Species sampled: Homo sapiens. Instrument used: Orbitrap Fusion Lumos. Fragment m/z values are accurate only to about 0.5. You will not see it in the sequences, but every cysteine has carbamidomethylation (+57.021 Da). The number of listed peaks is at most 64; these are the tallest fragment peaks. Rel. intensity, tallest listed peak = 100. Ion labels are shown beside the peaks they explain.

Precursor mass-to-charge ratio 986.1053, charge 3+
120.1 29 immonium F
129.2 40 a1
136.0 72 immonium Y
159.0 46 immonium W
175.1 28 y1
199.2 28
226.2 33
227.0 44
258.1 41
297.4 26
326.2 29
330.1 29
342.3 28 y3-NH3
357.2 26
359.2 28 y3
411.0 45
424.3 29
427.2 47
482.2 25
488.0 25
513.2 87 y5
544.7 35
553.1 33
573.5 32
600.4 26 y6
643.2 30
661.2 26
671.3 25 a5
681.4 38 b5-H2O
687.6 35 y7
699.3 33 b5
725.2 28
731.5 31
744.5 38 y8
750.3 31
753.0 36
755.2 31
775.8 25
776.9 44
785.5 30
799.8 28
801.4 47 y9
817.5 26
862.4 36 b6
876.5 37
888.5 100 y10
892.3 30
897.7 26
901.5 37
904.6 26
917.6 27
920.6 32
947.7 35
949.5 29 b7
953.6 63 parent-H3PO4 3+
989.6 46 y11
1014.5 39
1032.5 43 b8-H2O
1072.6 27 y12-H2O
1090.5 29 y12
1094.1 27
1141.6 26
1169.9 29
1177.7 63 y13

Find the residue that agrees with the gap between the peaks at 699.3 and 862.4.
The observed gap, 163.1, agrees with the residue mass of tyrosine (Y), 163.1.

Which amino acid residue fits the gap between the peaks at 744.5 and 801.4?
The peaks are 56.9 apart, matching glycine (G) with residue mass 57.0.

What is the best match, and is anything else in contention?
RDS[Phospho]FIYSTWLEDSVSTTSGGSSPGPSR (very high)

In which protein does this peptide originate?
Rap1 GTPase-activating protein 1 (RAP1GAP, P47736), residues 604 to 630.